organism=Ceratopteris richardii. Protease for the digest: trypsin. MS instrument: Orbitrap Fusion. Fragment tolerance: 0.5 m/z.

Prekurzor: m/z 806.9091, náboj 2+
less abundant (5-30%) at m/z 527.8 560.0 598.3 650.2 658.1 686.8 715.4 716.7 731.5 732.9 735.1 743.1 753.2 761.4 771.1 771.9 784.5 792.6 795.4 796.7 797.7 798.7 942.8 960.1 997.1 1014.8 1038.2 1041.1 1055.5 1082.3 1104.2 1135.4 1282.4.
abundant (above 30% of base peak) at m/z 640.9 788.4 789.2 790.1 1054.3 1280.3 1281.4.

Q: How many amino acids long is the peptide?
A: A total of 15 residues.

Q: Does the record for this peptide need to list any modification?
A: None.

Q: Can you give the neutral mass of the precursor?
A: The value is 1611.804 Da, the product of (m/z − 1.00728) and 2.

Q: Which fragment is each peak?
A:
m/z 1054.3: y9
m/z 527.8: y9++
m/z 1280.3: y11
m/z 640.9: y11++
m/z 771.1: y14++
m/z 997.1: b10
m/z 1281.4: b12
m/z 1282.4: b12 M+1

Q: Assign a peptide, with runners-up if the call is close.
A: AGGFPEPEIVHFNAK
Confidence in the match: 99%
Not ruled out: -

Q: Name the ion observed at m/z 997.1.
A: What appears at m/z 997.1 is b10, namely the first 10 residues (AGGFPEPEIV), charge 1+.

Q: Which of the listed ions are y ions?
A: y9, y11 and y14.

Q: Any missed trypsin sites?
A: No missed sites.